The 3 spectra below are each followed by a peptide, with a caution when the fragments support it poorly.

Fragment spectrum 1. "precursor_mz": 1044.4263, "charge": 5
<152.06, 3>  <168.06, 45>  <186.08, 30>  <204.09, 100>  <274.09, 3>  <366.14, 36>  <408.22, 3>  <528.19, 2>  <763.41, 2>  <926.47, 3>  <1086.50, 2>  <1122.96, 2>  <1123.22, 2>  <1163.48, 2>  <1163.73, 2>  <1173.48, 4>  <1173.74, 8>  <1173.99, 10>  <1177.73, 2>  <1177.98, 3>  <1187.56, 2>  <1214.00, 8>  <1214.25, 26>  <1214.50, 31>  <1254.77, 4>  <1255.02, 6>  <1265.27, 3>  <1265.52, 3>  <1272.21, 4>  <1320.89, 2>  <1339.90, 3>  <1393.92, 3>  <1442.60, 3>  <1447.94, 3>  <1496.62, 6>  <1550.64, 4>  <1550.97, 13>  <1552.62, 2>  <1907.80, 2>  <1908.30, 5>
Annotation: no assignments
Proposed sequence: no confident match

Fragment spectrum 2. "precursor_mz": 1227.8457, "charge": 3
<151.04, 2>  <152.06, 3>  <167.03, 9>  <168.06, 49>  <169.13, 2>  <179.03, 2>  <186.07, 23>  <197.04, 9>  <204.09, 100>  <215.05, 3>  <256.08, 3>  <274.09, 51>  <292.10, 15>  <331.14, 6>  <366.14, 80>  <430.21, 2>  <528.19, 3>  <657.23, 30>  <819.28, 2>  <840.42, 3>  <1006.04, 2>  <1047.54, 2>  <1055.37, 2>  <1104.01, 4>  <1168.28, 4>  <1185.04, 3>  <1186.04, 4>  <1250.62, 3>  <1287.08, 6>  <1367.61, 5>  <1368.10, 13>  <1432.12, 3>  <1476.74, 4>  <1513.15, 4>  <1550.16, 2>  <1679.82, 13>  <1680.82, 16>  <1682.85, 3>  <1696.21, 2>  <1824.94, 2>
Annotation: no assignments
Proposed sequence: unknown

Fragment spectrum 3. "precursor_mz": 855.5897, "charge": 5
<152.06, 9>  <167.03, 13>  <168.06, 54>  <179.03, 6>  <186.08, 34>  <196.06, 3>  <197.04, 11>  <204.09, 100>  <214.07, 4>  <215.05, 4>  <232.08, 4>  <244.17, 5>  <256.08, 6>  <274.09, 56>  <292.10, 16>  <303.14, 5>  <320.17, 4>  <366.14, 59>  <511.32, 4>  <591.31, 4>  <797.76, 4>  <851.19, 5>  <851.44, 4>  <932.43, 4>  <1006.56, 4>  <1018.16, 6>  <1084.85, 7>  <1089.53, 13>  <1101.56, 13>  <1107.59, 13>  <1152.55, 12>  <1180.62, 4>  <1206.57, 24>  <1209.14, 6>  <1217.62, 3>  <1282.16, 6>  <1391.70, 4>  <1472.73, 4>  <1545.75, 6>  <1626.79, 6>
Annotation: no assignments
Proposed sequence: no reliable match

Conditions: Proteins were proteolysed with trypsin. Spectra were acquired by HCD fragmentation.